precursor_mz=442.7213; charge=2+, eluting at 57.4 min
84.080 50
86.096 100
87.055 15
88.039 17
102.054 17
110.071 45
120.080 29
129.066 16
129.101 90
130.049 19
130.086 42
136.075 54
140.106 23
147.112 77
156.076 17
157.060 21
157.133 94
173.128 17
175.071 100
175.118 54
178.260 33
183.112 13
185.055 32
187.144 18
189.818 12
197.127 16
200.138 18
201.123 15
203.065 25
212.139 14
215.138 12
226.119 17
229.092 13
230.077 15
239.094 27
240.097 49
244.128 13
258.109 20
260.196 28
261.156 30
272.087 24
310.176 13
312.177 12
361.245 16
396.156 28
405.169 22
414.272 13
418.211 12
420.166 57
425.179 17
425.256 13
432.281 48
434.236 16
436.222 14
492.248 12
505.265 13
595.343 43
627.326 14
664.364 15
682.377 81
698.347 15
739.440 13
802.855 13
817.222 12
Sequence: DSSYATLK
Posterior probability: 99%
Could also be: none found
PTMs: none | Chemical formula: C38H61N9O15 | Calculated mass: 883.4287 Da | Share of listed intensity explained: 46% | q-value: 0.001
Annotation: 84.080 imm. K-NH3, 86.096 imm. L/I, 88.039 a1, 129.101 y1-H2O, 130.086 y1-NH3, 136.075 imm. Y, 147.112 y1, 175.071 a2, 185.055 b2-H2O, 203.065 b2, 260.196 y2, 272.087 b3-H2O, 361.245 y3, 414.272 y4-H2O, 432.281 y4, 595.343 y5, 664.364 y6-H2O, 682.377 y6

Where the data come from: Experimental condition: organism: Saccharomyces cerevisiae. Enzymatic digestion was performed using trypsin. Fragmentation method: HCD.